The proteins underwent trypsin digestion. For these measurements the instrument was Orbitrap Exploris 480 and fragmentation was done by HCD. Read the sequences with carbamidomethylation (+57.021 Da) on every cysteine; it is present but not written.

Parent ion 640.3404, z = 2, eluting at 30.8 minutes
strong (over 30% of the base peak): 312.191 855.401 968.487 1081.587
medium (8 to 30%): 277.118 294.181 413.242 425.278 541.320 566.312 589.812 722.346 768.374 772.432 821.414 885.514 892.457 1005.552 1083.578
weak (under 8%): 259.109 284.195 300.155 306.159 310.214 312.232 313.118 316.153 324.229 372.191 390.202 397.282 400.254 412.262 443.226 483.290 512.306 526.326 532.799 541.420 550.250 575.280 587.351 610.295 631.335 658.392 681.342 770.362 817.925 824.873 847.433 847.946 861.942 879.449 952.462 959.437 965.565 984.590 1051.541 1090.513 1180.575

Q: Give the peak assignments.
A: 284.195 -> a(3) | 294.181 -> b(3)-H2O | 306.159 -> y(2) | 312.191 -> b(3) | 324.229 -> internal PLL | 397.282 -> a(4) | 425.278 -> b(4) | 512.306 -> b(5) | 566.312 -> y(4) | 589.812 -> y(10) 2+ | 631.335 -> precursor-H2O 2+ | 681.342 -> y(5) | 768.374 -> y(6) | 855.401 -> y(7) | 968.487 -> y(8) | 1081.587 -> y(9)

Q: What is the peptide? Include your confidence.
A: TPLLSSDFIMR [very high]
Another precursor seems to contribute: EFIAVFEEAAR, charge 2, m/z 641.33; its peaks: 277.118 -> b(2) | 390.202 -> b(3) | 575.280 -> y(5) | 722.346 -> y(6) | 821.414 -> y(7) | 892.457 -> y(8)